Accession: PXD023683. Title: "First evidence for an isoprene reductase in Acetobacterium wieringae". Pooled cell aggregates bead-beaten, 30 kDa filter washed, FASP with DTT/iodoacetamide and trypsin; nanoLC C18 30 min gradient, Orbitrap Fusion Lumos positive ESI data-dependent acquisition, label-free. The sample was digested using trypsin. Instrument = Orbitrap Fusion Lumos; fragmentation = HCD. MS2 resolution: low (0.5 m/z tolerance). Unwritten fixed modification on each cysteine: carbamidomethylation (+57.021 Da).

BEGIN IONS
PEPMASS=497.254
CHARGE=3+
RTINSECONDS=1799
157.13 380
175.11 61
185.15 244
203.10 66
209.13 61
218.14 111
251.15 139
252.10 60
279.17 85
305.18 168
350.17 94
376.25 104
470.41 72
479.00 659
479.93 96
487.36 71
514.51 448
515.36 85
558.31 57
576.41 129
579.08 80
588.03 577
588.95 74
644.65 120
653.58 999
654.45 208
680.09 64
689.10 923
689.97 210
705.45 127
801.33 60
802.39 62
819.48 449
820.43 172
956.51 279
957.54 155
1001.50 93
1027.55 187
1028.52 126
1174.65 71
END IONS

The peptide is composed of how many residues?
Residues: 14.

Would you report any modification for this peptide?
Modifications to report: none.

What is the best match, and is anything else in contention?
LAMFAHNESLASAK - 0.99

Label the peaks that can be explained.
653.58 (y12²⁺); 689.10 (y13²⁺); 479.00 (y9²⁺); 588.03 (y11²⁺); 819.48 (y8); 514.51 (y10²⁺); 157.13 (a2); 956.51 (y9); 185.15 (b2); 1027.55 (y10); 820.43 (y8 isotope); 305.18 (y3); 957.54 (y9 isotope); 576.41 (y6); 705.45 (y7); 1028.52 (y10 isotope); 218.14 (y2); 376.25 (y4); 1001.50 (b9); 1174.65 (y11); 680.09 (y13-H2O²⁺); 802.39 (y8-NH3)

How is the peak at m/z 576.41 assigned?
Peak at m/z 576.41, assigned y6: the last 6 residues (SLASAK), charge 1+.

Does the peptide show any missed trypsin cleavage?
Count: 0.

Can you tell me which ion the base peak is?
The peak at m/z 653.58 is the ion y12²⁺, which here means the last 12 residues (MFAHNESLASAK), charge 2+.